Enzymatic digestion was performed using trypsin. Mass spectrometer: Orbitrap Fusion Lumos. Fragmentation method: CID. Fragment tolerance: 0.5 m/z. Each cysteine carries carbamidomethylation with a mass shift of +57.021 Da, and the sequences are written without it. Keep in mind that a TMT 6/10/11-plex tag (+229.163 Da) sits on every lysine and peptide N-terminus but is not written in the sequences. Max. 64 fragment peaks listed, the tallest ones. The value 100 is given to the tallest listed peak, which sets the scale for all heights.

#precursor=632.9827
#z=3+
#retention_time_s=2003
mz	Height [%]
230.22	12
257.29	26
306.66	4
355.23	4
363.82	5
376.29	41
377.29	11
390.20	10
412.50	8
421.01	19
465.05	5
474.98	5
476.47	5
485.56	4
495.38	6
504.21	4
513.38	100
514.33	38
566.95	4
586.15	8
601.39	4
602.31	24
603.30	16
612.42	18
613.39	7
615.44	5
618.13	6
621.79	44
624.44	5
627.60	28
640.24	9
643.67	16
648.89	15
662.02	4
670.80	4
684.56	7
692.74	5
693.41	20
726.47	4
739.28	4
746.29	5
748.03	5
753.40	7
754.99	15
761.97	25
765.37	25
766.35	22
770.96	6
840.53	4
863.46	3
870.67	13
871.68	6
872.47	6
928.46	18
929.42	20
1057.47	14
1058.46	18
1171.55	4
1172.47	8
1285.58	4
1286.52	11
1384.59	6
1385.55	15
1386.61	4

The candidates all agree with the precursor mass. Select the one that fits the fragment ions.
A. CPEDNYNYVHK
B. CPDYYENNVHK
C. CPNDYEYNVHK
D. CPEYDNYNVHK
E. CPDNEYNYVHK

B
Matched b and y ion counts: 8 for A, 19 for B, 13 for C, 11 for D and 9 for E.

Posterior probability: 99%
Fragment matches: y2++ = 257.29 | y3++ = 306.66 | y4++ = 363.82 | y1 = 376.29 | y1 M+1 = 377.29 | b1 = 390.20 | y5++ = 421.01 | y6-H2O++ = 476.47 | y6++ = 485.56 | y2-H2O = 495.38 | y2 = 513.38 | y2 M+1 = 514.33 | y7++ = 566.95 | b7++ = 586.15 | b3 = 602.31 | y3 = 612.42 | y3 M+1 = 613.39 | b8++ = 643.67 | b9++ = 692.74 | y4 = 726.47 | b4 = 765.37 | y5 = 840.53 | b5 = 928.46 | b6 = 1057.47 | b7 = 1171.55 | b8 = 1285.58 | b9 = 1384.59